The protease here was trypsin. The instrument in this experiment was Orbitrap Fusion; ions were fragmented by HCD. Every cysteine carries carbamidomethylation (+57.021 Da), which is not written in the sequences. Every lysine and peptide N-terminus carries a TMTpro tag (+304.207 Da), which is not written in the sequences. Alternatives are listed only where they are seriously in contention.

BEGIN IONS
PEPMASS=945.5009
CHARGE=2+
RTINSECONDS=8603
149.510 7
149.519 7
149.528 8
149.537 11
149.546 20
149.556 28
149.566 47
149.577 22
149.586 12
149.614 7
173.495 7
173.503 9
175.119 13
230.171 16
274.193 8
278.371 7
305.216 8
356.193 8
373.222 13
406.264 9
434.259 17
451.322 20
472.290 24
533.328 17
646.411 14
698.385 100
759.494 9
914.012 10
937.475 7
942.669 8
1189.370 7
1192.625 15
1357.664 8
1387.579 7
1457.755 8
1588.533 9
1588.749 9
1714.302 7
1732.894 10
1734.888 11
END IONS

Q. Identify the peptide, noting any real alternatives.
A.
  EVLLSACDPEVPTR | 0.99

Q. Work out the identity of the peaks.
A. 175.119 = y1, 305.216 = tag ion, 356.193 = y3-NH3, 373.222 = y3, 406.264 = a1, 434.259 = b1, 472.290 = y4, 533.328 = b2, 646.411 = b3, 698.385 = y6, 759.494 = b4, 1192.625 = b8

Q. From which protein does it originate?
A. Transport and Golgi organization protein 6 homolog (Tango6, Q8C3S2), residues 826 to 839.

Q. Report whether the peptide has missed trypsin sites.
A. None present.

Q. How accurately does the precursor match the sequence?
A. Calculation gives m/z 945.5017, hence an error of -0.9 ppm.

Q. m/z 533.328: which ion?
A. That peak, m/z 533.328, is b2: the first 2 residues (EV), charge 1+.